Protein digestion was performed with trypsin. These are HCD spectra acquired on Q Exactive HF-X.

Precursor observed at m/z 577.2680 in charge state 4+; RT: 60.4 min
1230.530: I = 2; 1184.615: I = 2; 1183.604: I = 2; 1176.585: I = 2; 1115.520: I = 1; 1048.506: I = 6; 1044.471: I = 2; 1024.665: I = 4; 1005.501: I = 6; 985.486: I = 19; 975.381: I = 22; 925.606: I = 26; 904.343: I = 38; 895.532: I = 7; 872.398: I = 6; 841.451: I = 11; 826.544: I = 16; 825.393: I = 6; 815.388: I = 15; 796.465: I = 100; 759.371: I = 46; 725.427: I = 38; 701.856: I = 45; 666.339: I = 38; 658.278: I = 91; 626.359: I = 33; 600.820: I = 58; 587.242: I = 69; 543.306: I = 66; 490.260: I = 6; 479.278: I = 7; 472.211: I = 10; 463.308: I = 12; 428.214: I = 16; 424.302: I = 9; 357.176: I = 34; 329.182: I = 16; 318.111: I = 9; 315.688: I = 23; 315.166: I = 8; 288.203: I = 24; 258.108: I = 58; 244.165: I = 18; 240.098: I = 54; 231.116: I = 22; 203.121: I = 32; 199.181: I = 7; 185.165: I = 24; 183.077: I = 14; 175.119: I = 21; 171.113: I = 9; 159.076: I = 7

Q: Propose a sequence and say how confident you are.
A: RDAEDAMDAMDGAVLDGRELR [0.99]

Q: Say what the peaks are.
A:
m/z 171.113: int. AV
m/z 175.119: y1
m/z 288.203: y2
m/z 315.688: y5++
m/z 318.111: int. DAM
m/z 472.211: b4
m/z 479.278: y8++
m/z 543.306: y10++
m/z 587.242: b5
m/z 600.820: y11++
m/z 658.278: b6
m/z 666.339: y12++
m/z 701.856: y13++
m/z 759.371: y14++
m/z 841.451: y7-NH3
m/z 904.343: b8
m/z 975.381: b9
m/z 1183.604: y11-NH3
m/z 1184.615: y11-NH3 iso1

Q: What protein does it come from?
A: Serine/arginine-rich splicing factor 2 (Srsf2, Q62093), residues 66 to 86.